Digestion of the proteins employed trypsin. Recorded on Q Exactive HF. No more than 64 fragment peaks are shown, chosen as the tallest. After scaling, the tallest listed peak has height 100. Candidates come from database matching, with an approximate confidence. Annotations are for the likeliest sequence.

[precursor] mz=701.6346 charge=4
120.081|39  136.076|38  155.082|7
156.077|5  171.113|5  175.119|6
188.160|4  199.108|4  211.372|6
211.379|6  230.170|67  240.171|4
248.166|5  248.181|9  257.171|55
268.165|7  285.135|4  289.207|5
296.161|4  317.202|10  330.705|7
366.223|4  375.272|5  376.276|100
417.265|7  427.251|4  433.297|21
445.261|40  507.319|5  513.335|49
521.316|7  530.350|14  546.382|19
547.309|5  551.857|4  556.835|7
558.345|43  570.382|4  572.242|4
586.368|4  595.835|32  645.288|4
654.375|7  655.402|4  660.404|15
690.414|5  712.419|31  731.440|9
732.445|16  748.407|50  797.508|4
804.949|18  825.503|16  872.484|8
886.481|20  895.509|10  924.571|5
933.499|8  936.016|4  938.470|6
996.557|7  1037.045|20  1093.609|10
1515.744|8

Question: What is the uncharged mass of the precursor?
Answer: It is 2802.509 Da, since (m/z − 1.00728) × 4 gives that value.

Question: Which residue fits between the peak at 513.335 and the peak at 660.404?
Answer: gap=147.069; residue=phenylalanine (F); residue mass=147.068

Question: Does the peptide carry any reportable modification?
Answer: Yes: a TMT 6/10/11-plex tag on the N-terminus and a TMT 6/10/11-plex tag on K22.

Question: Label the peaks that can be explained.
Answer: 376.276 = y1; 230.170 = cleaved tag; 257.171 = y2(2+); 748.407 = b13(2+); 513.335 = y2; 558.345 = b3; 445.261 = b2; 120.081 = immonium F; 136.076 = immonium Y; 712.419 = b5; 1037.045 = b18(2+); 886.481 = b15(2+); 804.949 = b14(2+); 825.503 = b6; 660.404 = y3; 530.350 = a3; 317.202 = b1; 731.440 = y4; 933.499 = y6; 330.705 = y3(2+); 155.082 = PG internal; 417.265 = a2; 268.165 = LPG internal; 924.571 = b7; 171.113 = GI internal; 289.207 = a1; 797.508 = a6; 285.135 = FH internal; 936.016 = b16(2+); 655.402 = b4; 366.223 = y4(2+); 427.251 = b2-H2O

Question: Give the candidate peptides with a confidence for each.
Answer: [+229.1629]-SQLPGIVAGGRDDLYVSDAFHK[+229.1629] - 0.99

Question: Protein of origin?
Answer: Antithrombin-III (Serpinc1, P32261), residues 382 to 403.

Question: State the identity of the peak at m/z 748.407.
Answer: m/z 748.407, ion b13(2+), the first 13 residues (SQLPGIVAGGRDD), charge 2+.

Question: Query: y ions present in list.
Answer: y1, y2, y3, y4 and y6.